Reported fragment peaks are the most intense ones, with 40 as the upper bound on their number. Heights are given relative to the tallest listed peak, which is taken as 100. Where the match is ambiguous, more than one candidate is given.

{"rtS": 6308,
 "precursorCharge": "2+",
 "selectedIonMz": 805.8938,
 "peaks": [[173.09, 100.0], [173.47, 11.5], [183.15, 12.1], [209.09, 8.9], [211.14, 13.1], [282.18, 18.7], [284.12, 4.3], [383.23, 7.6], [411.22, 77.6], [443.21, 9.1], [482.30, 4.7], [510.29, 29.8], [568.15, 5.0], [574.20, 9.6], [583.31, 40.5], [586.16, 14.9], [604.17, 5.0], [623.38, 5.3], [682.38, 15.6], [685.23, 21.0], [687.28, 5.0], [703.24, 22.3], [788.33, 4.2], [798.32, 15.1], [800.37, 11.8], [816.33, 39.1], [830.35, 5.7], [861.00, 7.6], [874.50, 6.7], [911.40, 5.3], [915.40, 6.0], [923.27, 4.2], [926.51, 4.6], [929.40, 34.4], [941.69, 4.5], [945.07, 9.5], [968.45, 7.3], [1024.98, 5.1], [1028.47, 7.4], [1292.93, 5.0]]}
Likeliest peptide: EDEDDVLLVPLAEPG
Conf.: good, 90%
Runners-up: n/a
Modified residues: none; Formula: C70H111N15O28; Monoisotopic mass: 1609.7723 Da; Error: +0.5 ppm; Cleavages seen: 6 of 14; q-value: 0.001; From protein: Low-density lipoprotein receptor-related protein 10 (LRP10, Q7Z4F1); Position in protein: 686-700; Species: Homo sapiens; Order not fixed by the main ion series: E1-D5, P10-E13, P14-G15
Interpreted peaks: 173.09 is y2; 583.31 is y6; 682.38 is y7; 604.17 is b5; 703.24 is b6; 816.33 is b7; 929.40 is b8; 1028.47 is b9; 284.12 is y3-H2O; 586.16 is b5-H2O; 685.23 is b6-H2O; 798.32 is b7-H2O; 911.40 is b8-H2O; 788.33 is a7; 183.15 is internal PL-CO; 211.14 is internal PL; 282.18 is internal PLA; 411.22 is internal PLAE; 443.21 is internal DDVL

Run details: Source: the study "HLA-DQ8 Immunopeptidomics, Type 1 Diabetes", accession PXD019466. Species sampled: Homo sapiens. Conditions of this sample: material: B lymphoblastoid cells (EBV-transformed), HLA-DQ8 immunopurified peptides; extract: anti-HLA-DQ immunoaffinity, acid elution. The peptides under study were measured in the absence of a protease digestion step. Instrument used: Orbitrap Fusion.